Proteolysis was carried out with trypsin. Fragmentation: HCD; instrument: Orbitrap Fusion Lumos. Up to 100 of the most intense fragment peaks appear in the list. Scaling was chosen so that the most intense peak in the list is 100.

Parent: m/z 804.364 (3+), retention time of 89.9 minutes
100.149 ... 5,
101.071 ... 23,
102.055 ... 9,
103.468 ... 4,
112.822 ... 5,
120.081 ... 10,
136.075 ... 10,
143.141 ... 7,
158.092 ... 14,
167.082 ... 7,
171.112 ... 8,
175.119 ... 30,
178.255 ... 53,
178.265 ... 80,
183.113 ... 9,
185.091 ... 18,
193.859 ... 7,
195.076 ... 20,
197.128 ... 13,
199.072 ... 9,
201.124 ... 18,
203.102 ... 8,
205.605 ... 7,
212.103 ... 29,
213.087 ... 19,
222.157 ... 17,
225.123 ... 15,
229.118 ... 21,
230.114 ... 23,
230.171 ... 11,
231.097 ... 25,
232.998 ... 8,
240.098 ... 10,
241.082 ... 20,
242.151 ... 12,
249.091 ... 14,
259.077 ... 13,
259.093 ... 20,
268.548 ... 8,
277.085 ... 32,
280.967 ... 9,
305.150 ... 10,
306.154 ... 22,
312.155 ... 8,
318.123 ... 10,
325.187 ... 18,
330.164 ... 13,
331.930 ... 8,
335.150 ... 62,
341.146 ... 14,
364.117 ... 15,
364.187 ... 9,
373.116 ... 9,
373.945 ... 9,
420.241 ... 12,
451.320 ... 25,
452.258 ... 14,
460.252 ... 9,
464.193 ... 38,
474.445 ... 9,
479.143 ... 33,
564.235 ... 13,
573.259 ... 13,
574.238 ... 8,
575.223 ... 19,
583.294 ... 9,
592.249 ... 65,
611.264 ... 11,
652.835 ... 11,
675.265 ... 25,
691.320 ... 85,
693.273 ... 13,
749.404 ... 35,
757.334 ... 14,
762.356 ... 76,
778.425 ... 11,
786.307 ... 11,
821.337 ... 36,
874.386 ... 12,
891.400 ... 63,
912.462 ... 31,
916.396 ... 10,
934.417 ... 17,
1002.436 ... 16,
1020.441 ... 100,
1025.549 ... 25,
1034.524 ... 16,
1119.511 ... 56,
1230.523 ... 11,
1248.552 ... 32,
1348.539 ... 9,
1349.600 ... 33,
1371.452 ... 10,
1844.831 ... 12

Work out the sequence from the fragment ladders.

Precursor (3+) at m/z 804.364: neutral mass 2410.070 Da.

y ions, from the C-terminus, starting at water plus a proton (19.018):
y1 175.119: +156.101 = R
y2 335.150: +160.031 = C(+57.02)
y3 464.193: +129.043 = E
y4 592.249: +128.056 = Q
y5 691.320: +99.071 = V
y6 762.356: +71.036 = A
y7 891.400: +129.044 = E
y8 1020.441: +129.041 = E
y9 1119.511: +99.070 = V
y10 1248.552: +129.041 = E
y11 1349.600: +101.048 = T
End of the y ladder to MH+: 1061.48 = an open gap

From the N-terminus, the b series, with one proton (1.007) as its origin:
b2 277.085: +276.078 = possibly E + M(+15.99) (order not shown)
b3 364.117: +87.032 = S
b4 479.143: +115.026 = D
b6 693.273: +214.130 = possibly L/I + T (order not shown)
b7 821.337: +128.064 = Q
b8 934.417: +113.080 = L/I

b 934.417 plus y 1349.600 differs from the neutral mass plus two protons by 128.07 = Q

Result: (276.078 Da)SD(214.130 Da)QLQTEVEEAVQEC(cam)R, incomplete where a mass is shown. I and L are not distinguished.

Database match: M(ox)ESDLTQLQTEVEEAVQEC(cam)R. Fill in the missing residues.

M(ox)E weighs 276.078, for the gap of 276.078.
LT weighs 214.132, for the gap of 214.130.
Peptide mass: 2410.063 Da (calculated).

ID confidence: 99%
Marked peaks: 175.119 y1 | 335.150 y2 | 464.193 y3 | 592.249 y4 | 691.320 y5 | 762.356 y6 | 891.400 y7 | 1020.441 y8 | 1119.511 y9 | 1248.552 y10 | 1349.600 y11 | 277.085 b2 | 364.117 b3 | 479.143 b4 | 693.273 b6 | 821.337 b7 | 934.417 b8 | 158.092 y1-NH3 | 318.123 y2-NH3 | 574.238 y4-H2O | 575.223 y4-NH3 | 1002.436 y8-H2O | 213.087 b2-CH4SO | 259.077 b2-H2O | 675.265 b6-H2O | 757.334 b7-CH4SO | 249.091 a2 | 171.112 int. AV | 201.124 int. DL-CO | 203.102 int. TE-CO | 212.103 int. TQ-H2O | 229.118 int. DL | 230.114 int. TQ | 231.097 int. TE | 241.082 int. EE-H2O | 242.151 int. QL | 259.093 int. EE | 312.155 int. DLT-H2O | 330.164 int. DLT | 101.071 imm Q | 102.055 imm E